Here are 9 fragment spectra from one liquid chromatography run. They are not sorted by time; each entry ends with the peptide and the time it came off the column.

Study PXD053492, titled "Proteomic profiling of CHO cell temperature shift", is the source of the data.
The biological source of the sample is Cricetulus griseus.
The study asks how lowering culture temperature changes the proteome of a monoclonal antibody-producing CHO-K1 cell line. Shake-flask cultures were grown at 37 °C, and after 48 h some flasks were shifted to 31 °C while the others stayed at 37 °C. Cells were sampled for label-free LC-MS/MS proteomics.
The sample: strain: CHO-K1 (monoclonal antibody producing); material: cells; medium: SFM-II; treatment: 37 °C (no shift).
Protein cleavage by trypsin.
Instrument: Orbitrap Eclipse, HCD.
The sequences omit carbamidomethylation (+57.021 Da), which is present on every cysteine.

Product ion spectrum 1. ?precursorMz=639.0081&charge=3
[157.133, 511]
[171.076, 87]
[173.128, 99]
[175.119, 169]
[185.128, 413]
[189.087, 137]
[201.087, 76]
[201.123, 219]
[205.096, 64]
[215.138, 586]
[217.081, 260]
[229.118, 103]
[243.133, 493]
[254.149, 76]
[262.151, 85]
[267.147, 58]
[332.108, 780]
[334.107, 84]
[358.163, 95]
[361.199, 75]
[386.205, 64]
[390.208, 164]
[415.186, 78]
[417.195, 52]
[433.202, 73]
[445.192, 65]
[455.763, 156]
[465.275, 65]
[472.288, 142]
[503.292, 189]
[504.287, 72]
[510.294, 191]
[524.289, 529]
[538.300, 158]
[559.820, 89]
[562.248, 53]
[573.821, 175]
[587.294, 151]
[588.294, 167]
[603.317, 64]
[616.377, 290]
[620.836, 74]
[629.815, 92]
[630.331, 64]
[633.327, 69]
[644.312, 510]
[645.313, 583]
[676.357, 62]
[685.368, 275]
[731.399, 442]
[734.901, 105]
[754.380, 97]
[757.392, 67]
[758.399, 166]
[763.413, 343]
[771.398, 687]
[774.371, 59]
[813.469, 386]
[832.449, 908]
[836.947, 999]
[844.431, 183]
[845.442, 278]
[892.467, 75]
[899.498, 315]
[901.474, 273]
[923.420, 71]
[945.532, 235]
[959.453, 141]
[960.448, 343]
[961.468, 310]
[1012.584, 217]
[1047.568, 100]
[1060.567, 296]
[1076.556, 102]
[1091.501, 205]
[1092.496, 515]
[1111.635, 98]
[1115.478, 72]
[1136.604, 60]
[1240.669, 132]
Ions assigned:
- 175.119: y1
- 215.138: a2
- 243.133: b2
- 358.163: int. VEE
- 386.205: y7²⁺
- 390.208: b3
- 472.288: y4
- 633.327: prec-NH3³⁺
- 676.357: y12-H2O²⁺
- 685.368: y12²⁺
- 734.901: y13²⁺
- 754.380: y7-NH3
- 763.413: y14²⁺
- 771.398: y7
- 836.947: y15²⁺
- 892.467: y16-H2O²⁺
- 899.498: y8
- 901.474: y16²⁺
- 1012.584: y9
- 1111.635: y10
- 1240.669: y11
Leading candidate: IEFGVEEVIKPSDSLPR [confident, 99%]
Probably co-isolated: ALMDSLGPEWR, 2+, precursor 637.81. Ions: b2 185.128, y2 361.199, y4 587.294, y5 644.312, y6 757.392, y7 844.431, y8 959.453
Eluted at 91.6 min

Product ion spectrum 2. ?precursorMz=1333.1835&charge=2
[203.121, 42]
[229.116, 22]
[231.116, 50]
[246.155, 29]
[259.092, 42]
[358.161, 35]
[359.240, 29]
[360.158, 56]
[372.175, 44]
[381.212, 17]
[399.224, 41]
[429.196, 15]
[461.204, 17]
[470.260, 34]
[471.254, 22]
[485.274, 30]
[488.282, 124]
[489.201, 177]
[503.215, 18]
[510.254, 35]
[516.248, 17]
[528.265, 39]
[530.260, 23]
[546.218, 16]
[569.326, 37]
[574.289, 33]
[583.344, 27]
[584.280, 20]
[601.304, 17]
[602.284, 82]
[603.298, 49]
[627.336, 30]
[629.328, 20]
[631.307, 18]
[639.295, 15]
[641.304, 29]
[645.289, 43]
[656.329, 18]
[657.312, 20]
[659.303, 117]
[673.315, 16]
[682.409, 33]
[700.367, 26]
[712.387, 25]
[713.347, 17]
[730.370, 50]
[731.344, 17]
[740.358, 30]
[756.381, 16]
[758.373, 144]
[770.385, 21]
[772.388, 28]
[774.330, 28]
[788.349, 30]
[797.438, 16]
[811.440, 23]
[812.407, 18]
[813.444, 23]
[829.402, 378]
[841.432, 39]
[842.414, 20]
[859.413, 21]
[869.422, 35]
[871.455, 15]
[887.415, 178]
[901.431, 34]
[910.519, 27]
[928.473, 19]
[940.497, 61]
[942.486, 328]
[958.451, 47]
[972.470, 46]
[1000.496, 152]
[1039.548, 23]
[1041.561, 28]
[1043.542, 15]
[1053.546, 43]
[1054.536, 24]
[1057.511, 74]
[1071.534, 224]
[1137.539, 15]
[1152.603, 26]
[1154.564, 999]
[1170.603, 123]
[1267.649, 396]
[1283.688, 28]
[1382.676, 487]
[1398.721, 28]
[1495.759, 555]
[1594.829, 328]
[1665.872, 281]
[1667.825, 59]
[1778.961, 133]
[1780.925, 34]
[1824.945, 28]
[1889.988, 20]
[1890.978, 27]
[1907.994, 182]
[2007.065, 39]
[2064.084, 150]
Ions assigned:
- 203.121: a2
- 229.116: int. VE
- 231.116: b2
- 246.155: y2
- 259.092: int. EE
- 358.161: int. VEE
- 359.240: y3
- 360.158: b3
- 372.175: int. EEI
- 399.224: int. EIGV
- 429.196: int. EEIG
- 461.204: a4
- 471.254: y4-NH3
- 488.282: y4
- 489.201: b4
- 574.289: a5
- 602.284: b5
- 631.307: a6
- 659.303: b6
- 740.358: b7-H2O
- 758.373: b7
- 829.402: y7
- 887.415: b8
- 942.486: y8
- 1000.496: b9
- 1043.542: a10
- 1057.511: y9
- 1071.534: b10
- 1137.539: y10-NH3
- 1152.603: b11-H2O
- 1154.564: y10
- 1170.603: b11
- 1267.649: y11
- 1283.688: b12
- 1382.676: y12
- 1398.721: b13
- 1495.759: y13
- 1594.829: y14
- 1665.872: y15
- 1778.961: y16
- 1889.988: y17-H2O
- 1890.978: y17-NH3
- 1907.994: y17
- 2007.065: y18
- 2064.084: y19
Leading candidate: MVEEIGVELAVLDLPDLPEDELAR [confident, 99%]
Eluted at 137.1 min

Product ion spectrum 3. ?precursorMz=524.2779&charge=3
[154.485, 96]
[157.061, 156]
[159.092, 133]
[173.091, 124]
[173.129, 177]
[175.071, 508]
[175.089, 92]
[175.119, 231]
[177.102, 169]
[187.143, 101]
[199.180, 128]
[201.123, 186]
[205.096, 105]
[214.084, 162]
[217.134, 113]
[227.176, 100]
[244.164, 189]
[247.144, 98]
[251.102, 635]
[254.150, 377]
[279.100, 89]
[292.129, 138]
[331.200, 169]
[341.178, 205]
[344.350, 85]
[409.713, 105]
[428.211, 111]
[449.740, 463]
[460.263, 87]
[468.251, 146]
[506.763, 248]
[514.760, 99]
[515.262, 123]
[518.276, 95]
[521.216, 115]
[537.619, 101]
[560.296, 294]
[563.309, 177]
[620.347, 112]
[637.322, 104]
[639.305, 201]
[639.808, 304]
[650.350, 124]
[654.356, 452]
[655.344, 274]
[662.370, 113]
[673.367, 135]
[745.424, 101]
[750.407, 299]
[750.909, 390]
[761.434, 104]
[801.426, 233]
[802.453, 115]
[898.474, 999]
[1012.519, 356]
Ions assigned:
- 157.061: b2-H2O
- 175.071: b2
- 199.180: int. LL-CO
- 214.084: b3-H2O
- 227.176: int. LL
- 244.164: y2
- 331.200: y3
- 428.211: b5-H2O
- 449.740: y8²⁺
- 468.251: y4
- 506.763: y9²⁺
- 518.276: prec-H2O³⁺
- 563.309: y10²⁺
- 637.322: y6-NH3
- 654.356: y6
- 655.344: b7-H2O
- 801.426: y7
- 898.474: y8
- 1012.519: y9
Leading candidate: SSGTLLNPFSVHSPK [confident, 99%]
Eluted at 71.2 min

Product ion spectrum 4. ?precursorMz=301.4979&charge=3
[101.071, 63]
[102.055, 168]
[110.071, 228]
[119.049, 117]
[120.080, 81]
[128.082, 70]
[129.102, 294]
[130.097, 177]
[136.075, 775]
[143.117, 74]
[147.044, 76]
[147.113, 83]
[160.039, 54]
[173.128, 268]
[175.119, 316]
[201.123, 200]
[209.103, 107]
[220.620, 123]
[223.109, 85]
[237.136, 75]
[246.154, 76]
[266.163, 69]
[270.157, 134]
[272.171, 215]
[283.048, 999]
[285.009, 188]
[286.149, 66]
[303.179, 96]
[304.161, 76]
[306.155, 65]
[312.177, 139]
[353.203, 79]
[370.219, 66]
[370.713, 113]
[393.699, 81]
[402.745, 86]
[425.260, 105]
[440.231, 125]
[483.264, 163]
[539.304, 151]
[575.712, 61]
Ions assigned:
- 101.071: imm. Q
- 110.071: imm. H
- 136.075: imm. Y
- 175.119: y1
- 220.620: y3²⁺
- 223.109: a2
- 270.157: y4²⁺
- 286.149: y2-NH3
- 303.179: y2
- 370.219: y6²⁺
- 440.231: y3
- 539.304: y4
Leading candidate: YSLVHQR [confident, 99%]
Eluted at 24.6 min

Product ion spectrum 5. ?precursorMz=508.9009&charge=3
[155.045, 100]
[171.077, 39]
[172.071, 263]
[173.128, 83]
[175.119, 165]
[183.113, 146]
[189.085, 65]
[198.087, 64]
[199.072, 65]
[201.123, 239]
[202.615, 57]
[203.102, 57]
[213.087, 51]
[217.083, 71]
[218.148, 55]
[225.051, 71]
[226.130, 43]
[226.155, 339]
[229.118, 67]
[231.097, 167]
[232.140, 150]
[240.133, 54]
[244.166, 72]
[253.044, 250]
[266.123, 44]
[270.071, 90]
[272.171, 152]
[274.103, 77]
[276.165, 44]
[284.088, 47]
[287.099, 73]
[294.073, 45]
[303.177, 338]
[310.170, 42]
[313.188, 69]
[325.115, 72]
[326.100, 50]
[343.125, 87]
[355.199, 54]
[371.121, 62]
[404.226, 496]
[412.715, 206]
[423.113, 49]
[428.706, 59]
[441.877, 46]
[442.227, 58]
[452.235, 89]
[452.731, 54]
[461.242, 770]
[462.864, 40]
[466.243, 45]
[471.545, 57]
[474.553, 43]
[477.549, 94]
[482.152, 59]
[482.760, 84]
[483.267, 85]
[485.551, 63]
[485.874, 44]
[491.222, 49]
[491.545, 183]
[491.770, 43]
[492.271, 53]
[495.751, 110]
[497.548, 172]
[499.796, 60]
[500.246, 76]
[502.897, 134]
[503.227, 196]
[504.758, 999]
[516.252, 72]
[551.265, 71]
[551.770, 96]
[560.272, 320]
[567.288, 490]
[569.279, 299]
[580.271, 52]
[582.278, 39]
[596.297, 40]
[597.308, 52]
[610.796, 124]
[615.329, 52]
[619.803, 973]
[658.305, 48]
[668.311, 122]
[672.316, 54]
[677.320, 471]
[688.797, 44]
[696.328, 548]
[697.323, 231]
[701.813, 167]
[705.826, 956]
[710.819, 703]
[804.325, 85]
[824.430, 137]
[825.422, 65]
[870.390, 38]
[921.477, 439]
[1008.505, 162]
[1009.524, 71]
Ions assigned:
- 155.045: b2-NH3
- 172.071: b2
- 175.119: y1
- 189.085: int. DT-CO
- 199.072: int. DT-H2O
- 202.615: y4²⁺
- 203.102: int. TE-CO
- 213.087: int. TE-H2O
- 217.083: int. DT
- 226.155: int. PK
- 231.097: int. TE
- 232.140: y2
- 270.071: b3-NH3
- 274.103: int. GDT
- 287.099: b3
- 303.177: y3
- 313.188: int. SPK
- 355.199: int. PKE
- 371.121: b4-NH3
- 404.226: y4
- 412.715: y7²⁺
- 442.227: int. ESPK
- 452.235: y8-H2O²⁺
- 452.731: y8-NH3²⁺
- 461.242: y8²⁺
- 495.751: y9-H2O²⁺
- 502.897: prec-H2O³⁺
- 503.227: prec-NH3³⁺
- 504.758: y9²⁺
- 560.272: y10-H2O²⁺
- 567.288: y5
- 569.279: y10²⁺
- 610.796: y11-H2O²⁺
- 619.803: y11²⁺
- 668.311: y12-H2O²⁺
- 677.320: y12²⁺
- 696.328: y6
- 705.826: y13²⁺
- 824.430: y7
- 921.477: y8
- 1008.505: y9
Leading candidate: NGDTESPKEYTAGR [confident, 99%]
Eluted at 25.7 min

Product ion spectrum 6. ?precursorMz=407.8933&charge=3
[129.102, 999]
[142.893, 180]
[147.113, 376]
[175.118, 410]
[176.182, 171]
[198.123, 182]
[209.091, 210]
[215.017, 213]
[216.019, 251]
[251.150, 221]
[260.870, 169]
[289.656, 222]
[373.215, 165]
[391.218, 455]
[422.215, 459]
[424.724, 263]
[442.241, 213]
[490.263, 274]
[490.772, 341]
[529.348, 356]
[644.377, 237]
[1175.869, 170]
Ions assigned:
- 175.118: y1
- 289.656: b5²⁺
- 391.218: y6²⁺
- 490.263: y8²⁺
- 529.348: y4
- 644.377: y5
Leading candidate: NKPTHDILQR [confident, 99%]
Eluted at 20.7 min

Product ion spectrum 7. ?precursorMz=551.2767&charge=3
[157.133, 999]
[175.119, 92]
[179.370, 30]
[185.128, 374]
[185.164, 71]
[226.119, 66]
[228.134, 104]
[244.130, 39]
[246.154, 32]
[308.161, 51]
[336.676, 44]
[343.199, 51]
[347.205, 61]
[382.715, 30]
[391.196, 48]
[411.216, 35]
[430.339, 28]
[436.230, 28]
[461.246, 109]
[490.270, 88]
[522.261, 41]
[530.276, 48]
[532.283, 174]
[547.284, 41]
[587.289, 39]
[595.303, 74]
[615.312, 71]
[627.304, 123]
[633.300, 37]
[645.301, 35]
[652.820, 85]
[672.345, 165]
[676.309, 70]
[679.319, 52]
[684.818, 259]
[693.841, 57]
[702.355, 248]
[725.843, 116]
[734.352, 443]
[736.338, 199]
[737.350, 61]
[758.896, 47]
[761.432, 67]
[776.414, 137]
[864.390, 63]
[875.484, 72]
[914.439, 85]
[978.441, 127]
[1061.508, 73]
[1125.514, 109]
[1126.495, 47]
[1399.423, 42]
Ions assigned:
- 157.133: a2
- 175.119: y1
- 185.128: b2
- 244.130: int. DK
- 246.154: y2
- 343.199: int. VDK
- 347.205: y3
- 391.196: int. DKF
- 461.246: y4
- 532.283: y5
- 587.289: b11-H2O²⁺
- 595.303: y11-CH4SO²⁺
- 627.304: y11²⁺
- 652.820: y12-CH4SO²⁺
- 672.345: y7-CH4SO
- 676.309: y12-NH3²⁺
- 679.319: y6
- 684.818: y12²⁺
- 702.355: y13-CH4SO²⁺
- 725.843: y13-NH3²⁺
- 734.352: y13²⁺
- 736.338: y7
- 864.390: y8
- 914.439: y9-CH4SO
- 978.441: y9
- 1061.508: y10-CH4SO
- 1125.514: y10
Leading candidate: ALVDKFNQGM[Oxidation]ANTAR [confident, 99%]
Eluted at 56.9 min

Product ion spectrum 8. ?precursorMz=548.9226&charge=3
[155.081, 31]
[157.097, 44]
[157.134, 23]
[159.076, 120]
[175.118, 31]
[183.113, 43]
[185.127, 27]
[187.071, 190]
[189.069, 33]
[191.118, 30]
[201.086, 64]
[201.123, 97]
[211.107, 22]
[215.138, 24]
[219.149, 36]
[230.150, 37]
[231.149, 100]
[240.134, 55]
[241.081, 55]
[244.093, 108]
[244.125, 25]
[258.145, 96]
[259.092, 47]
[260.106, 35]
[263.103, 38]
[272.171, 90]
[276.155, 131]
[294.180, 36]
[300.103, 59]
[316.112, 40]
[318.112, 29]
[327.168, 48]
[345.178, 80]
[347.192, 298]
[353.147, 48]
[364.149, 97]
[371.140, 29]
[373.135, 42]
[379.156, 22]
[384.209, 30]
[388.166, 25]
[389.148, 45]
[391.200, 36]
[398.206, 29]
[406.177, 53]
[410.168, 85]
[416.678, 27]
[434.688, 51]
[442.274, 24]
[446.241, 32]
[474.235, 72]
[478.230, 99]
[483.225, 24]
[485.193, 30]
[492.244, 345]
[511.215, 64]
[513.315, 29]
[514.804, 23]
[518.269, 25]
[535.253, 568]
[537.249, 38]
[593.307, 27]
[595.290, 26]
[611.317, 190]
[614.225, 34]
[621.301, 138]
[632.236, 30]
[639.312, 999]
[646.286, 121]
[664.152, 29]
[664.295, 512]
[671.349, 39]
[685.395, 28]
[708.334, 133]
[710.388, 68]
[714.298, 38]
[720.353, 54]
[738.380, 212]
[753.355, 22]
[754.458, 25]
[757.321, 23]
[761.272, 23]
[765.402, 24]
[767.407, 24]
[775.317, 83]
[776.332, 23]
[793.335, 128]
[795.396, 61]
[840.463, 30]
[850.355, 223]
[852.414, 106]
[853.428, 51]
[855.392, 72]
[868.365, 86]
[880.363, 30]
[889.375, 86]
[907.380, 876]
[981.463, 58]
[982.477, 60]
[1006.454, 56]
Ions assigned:
- 157.097: int. VG
- 159.076: int. GE-CO
- 187.071: int. GE
- 189.069: int. GM
- 201.086: int. AE
- 230.150: b2
- 241.081: int. EE-H2O
- 244.093: int. GGE
- 258.145: y2-H2O
- 259.092: int. EE
- 260.106: int. GMA
- 263.103: int. DF
- 276.155: y2
- 300.103: int. EGM-H2O
- 316.112: int. GEE
- 318.112: int. EGM
- 327.168: b3-H2O
- 345.178: b3
- 347.192: y3
- 364.149: int. TDF
- 373.135: int. GGEE
- 388.166: y7-H2O²⁺
- 389.148: int. EGMA
- 398.206: b7²⁺
- 410.168: int. DFF
- 416.678: y8-H2O²⁺
- 474.235: b4-H2O
- 478.230: y4
- 492.244: b4
- 511.215: int. TDFF
- 535.253: y5
- 611.317: a5
- 621.301: b5-H2O
- 639.312: b5
- 646.286: y6-H2O
- 664.295: y6
- 710.388: a6
- 738.380: b6
- 767.407: a7
- 775.317: y7-H2O
- 793.335: y7
- 795.396: b7
- 850.355: y8
- 852.414: b8
- 889.375: y9-H2O
- 907.380: y9
- 981.463: b9
- 1006.454: y10
Leading candidate: KTDFFVGGEEGMAEK [confident, 99%]
Eluted at 61.1 min

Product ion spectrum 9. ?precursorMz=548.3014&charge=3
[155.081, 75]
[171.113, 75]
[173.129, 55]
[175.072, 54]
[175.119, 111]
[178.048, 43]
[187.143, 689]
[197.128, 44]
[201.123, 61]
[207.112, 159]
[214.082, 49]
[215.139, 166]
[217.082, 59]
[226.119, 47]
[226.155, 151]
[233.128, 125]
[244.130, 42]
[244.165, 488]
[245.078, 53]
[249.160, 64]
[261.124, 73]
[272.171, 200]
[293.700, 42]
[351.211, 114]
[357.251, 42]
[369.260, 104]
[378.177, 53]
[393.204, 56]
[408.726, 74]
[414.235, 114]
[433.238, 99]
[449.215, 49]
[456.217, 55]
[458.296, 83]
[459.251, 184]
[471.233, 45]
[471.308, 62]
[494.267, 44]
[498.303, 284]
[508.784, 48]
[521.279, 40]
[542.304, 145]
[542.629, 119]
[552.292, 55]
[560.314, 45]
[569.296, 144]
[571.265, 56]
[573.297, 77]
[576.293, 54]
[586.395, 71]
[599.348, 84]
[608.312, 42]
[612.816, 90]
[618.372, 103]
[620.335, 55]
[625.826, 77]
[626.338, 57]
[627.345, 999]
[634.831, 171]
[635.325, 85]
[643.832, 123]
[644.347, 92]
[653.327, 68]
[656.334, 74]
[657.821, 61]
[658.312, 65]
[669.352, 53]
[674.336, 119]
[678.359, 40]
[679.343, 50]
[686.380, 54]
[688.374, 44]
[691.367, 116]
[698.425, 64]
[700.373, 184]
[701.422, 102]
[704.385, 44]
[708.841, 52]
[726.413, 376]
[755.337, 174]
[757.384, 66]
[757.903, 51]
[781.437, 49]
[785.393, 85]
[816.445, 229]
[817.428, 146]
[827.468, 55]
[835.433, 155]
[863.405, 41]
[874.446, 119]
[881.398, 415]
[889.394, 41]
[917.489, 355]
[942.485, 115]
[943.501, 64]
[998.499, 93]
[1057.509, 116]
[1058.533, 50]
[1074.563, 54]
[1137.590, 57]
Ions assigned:
- 173.129: int. VT-CO
- 187.143: int. TL-CO
- 197.128: int. TL-H2O
- 201.123: int. VT
- 215.139: int. TL
- 217.082: int. TD
- 226.155: y2-H2O
- 244.130: int. DK
- 244.165: y2
- 293.700: y5²⁺
- 351.211: y6²⁺
- 357.251: y3
- 369.260: b3
- 408.726: y7²⁺
- 414.235: b7²⁺
- 458.296: y4
- 459.251: y8²⁺
- 498.303: b4
- 508.784: y9²⁺
- 542.304: prec-H2O³⁺
- 542.629: prec-NH3³⁺
- 573.297: y10²⁺
- 586.395: y5
- 599.348: a5
- 627.345: b5
- 634.831: b11-H2O²⁺
- 635.325: b11-NH3²⁺
- 643.832: b11²⁺
- 678.359: y12-H2O²⁺
- 691.367: b12-H2O²⁺
- 700.373: b12²⁺
- 701.422: y6
- 726.413: b6
- 816.445: y7
- 827.468: b7
- 917.489: y8
- 942.485: b8
- 1057.509: b9
Leading candidate: RLVEEVTDDKTLPK [confident, 99%]
Eluted at 46.5 min